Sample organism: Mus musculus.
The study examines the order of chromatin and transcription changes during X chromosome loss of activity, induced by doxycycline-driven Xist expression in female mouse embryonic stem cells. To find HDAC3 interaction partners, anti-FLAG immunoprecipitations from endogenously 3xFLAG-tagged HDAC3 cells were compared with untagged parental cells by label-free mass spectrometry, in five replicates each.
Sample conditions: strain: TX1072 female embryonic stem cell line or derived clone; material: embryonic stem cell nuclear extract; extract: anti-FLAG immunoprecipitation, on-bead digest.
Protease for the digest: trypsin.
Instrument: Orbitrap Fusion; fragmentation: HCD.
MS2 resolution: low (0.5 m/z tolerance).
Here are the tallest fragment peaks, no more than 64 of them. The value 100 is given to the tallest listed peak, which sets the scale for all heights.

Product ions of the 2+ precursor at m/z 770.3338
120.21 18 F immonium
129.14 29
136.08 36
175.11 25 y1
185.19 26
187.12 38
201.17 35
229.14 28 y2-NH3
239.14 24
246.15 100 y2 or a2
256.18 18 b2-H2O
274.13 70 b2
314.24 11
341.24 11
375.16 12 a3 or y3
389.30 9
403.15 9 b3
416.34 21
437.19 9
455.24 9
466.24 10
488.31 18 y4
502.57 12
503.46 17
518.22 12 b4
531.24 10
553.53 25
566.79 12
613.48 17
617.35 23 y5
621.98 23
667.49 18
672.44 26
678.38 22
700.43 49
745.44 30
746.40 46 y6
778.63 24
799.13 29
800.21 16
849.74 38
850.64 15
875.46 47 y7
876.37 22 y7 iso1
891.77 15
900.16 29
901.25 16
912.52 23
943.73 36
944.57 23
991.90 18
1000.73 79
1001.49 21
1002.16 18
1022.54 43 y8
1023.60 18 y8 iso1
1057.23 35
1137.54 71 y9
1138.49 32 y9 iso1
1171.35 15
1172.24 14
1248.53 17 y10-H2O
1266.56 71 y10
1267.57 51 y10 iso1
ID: SWEDFEEELEAR
Confidence: near certain
Modifications: none
Calculated mass: 1538.6525 Da
Precursor mass error: +0.3 ppm
Intensity explained: 43%
Protein's organism: Mus musculus